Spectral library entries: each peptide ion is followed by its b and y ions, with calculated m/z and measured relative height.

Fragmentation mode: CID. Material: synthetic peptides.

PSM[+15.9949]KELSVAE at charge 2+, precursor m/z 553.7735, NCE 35
185.0921	5	b2
219.0975	62	y2
295.1361	2	b5++
318.1660	7	y3
332.1275	7	b3
351.6782	7	b6++
388.2134	3	y7++
395.1942	6	b7++
405.1980	23	y4
444.7284	36	b8++
460.2224	16	b4
480.2469	66	b9++
505.2472	4	y9++
518.2820	11	y5
589.2650	19	b5
647.3246	5	y6
702.3491	69	b6
775.4196	23	y7
789.3811	27	b7
888.4495	100	b8
922.4550	24	y8
959.4866	28	b9
1009.4871	21	y9

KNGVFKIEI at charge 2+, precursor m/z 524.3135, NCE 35
200.1212	1	b4++
243.1452	73	b2
261.1445	12	y2
273.6554	1	b5++
300.1666	2	b3
325.1996	2	y5++
337.7029	3	b6++
374.2286	10	y3
394.2449	9	b7++
399.2350	12	b4
403.2445	8	y7++
458.7662	99	b8++
460.2660	4	y8++
502.3235	53	y4
546.3035	21	b5
649.3920	35	y5
674.3984	38	b6
748.4603	6	y6
787.4825	54	b7
805.4818	29	y7
916.5251	9	b8
919.5247	100	y8

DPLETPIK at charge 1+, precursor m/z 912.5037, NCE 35
260.1969	1	y2
326.1711	1	b3
357.2496	6	y3
455.2137	1	b4
458.2973	8	y4
556.2613	4	b5
587.3399	2	y5
653.3141	1	b6
700.4240	2	y6
766.3981	2	b7
797.4767	100	y7

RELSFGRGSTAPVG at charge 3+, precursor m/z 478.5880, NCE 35
175.1077	1	y2
200.1212	1	b3++
272.1605	19	y3
286.1510	1	b2
317.1714	1	b5++
343.1976	1	y4
345.6821	1	b6++
399.2350	1	b3
401.2143	1	y9++
444.2453	22	y5
452.2434	1	b8++
486.2671	1	b4
495.7594	1	b9++
518.2645	1	y11++
531.2773	1	y6
546.2833	3	b10++
581.8018	100	b11++
588.2988	1	y7
630.3282	5	b12++
633.3355	1	b5
639.3279	1	y13++
679.8624	12	b13++
690.3569	1	b6
744.3999	1	y8
801.4213	1	y9
846.4581	1	b7
903.4796	1	b8
948.4897	1	y10

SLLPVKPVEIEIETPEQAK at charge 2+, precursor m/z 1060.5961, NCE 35
314.2074	1	b3
346.2085	1	y3
411.2602	1	b4
475.2511	1	y4
482.2973	1	b9++
510.3286	2	b5
572.3038	15	y5
579.3060	1	y10++
603.3607	1	b11++
638.4236	1	b6
673.3515	12	y6
693.3616	1	y12++
724.4240	1	b13++
735.4763	2	b7
741.8879	1	y13++
774.9478	1	b14++
802.3941	10	y7
805.9354	17	y14++
823.4742	1	b15++
834.5447	2	b8
855.4696	2	y15++
903.9960	70	y16++
915.4782	9	y8
952.0248	2	b17++
960.5380	15	y17++
963.5873	3	b9
987.5433	4	b18++
1044.5208	9	y9
1076.6714	3	b10
1157.6049	8	y10
1205.7140	5	b11
1286.6475	7	y11
1318.7981	8	b12
1385.7158	3	y12
1447.8407	10	b13
1482.7687	100	y13
1548.8883	13	b14
1610.8635	6	y14
1645.9410	1	b15
1709.9320	1	y15
1774.9836	2	b16
1806.9847	8	y16
1903.0422	1	b17
1920.0688	1	y17
1974.0793	1	b18

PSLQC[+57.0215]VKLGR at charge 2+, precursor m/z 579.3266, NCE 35
175.1190	6	y1
185.0921	7	b2
232.1404	24	y2
286.6976	1	y5++
298.1761	7	b3
345.2245	42	y3
366.7129	7	y6++
407.2180	1	b7++
426.2347	23	b4
430.7422	8	y7++
463.7600	2	b8++
473.3195	52	y4
487.2842	86	y8++
492.2708	4	b9++
530.8002	95	y9++
572.3879	38	y5
586.2654	5	b5
685.3338	16	b6
732.4185	100	y6
813.4287	14	b7
860.4771	63	y7
926.5128	17	b8
973.5612	23	y8
983.5342	7	b9
1060.5931	13	y9

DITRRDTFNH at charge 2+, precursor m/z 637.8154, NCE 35
229.1183	1	b2
270.1197	5	y2
321.6877	3	b5++
330.1660	3	b3
379.2012	18	b6++
395.1855	1	y6++
417.1881	5	y3
429.7250	2	b7++
473.2361	3	y7++
486.2671	10	b4
503.2592	35	b8++
518.2358	38	y4
523.7599	6	y8++
580.3020	100	y9++
642.3682	5	b5
757.3951	32	b6
789.3638	5	y6
858.4428	2	b7
945.4650	2	y7
1005.5112	3	b8
1046.5126	1	y8
1119.5542	13	b9

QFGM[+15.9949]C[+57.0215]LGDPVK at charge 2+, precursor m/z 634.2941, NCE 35
246.1812	3	y2
258.1448	2	y5++
276.1343	6	b2
333.1557	1	b3
343.2340	94	y3
458.2609	25	y4
468.2199	7	y8++
480.1911	16	b4
496.7306	15	y9++
515.2824	100	y5
570.2648	7	y10++
628.3665	17	y6
640.2218	1	b5
753.3058	5	b6
788.3971	47	y7
810.3273	2	b7
925.3542	24	b8
935.4325	4	y8
992.4540	35	y9
1022.4070	1	b9
1121.4755	8	b10
1139.5223	2	y10